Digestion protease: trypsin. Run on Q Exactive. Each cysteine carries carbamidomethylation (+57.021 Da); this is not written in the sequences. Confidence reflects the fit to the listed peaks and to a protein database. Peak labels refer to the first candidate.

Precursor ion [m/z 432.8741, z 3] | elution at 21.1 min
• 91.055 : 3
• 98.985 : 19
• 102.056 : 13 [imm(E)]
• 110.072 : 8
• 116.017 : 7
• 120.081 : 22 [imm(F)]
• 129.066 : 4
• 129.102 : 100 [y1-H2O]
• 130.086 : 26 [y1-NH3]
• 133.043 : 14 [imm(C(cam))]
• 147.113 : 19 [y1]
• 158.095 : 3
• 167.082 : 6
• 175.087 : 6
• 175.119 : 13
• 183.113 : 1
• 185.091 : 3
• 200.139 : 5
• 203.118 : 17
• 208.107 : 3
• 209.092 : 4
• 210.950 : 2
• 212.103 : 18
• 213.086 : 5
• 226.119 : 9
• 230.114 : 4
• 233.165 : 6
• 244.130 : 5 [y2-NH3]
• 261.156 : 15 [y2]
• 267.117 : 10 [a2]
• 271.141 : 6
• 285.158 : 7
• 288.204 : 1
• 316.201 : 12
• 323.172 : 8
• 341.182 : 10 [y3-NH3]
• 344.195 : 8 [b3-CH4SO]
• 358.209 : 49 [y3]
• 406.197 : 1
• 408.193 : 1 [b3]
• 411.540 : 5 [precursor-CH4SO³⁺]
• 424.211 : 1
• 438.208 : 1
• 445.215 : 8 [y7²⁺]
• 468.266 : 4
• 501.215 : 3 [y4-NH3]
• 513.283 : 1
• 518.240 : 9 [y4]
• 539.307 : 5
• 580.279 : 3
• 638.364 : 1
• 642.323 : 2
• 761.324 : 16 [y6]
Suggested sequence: M[+15.9949]FIKNECPNK (confident, 99%)
PTMs: oxidation on M1
Explained intensity: 62%
Stretches of unproven order: M1-I3, N5-E6